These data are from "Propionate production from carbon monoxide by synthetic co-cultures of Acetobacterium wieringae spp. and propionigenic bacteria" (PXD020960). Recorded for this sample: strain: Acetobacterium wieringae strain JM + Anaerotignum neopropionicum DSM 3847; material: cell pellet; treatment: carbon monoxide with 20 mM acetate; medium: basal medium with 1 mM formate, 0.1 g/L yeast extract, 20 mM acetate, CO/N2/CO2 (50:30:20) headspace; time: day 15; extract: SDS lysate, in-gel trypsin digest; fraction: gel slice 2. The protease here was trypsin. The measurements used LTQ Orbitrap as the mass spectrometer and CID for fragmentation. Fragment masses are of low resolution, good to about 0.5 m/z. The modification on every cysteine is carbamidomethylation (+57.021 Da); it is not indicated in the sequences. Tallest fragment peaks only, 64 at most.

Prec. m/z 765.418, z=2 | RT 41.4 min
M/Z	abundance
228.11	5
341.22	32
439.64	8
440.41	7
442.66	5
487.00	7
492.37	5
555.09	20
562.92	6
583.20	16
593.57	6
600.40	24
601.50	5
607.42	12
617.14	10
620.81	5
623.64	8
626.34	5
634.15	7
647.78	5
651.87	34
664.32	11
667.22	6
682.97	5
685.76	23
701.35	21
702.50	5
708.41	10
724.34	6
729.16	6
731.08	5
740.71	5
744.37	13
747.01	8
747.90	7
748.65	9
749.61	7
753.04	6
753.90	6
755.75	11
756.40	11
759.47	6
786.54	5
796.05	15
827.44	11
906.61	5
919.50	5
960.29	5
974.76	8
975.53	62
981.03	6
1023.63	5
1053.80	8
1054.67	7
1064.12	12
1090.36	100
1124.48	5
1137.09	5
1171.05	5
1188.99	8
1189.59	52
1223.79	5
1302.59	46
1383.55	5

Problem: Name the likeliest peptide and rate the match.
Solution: NILVDPEAADVVFK
Probability correct: 0.99

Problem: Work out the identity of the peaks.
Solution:
1090.36: y10
975.53: y9
1189.59: y11
1302.59: y12
651.87: y12(2+)
341.22: b3
555.09: b5
607.42: y5
756.40: prec-18(2+)
708.41: y13(2+)
439.64: y8(2+)
1383.55: b13
228.11: b2
492.37: y4

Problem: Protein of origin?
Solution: Pyrimidine-specific ribonucleoside hydrolase RihA (rihA_2, A0A136WFF1, Anaerotignum neopropionicum), residues 166 to 179.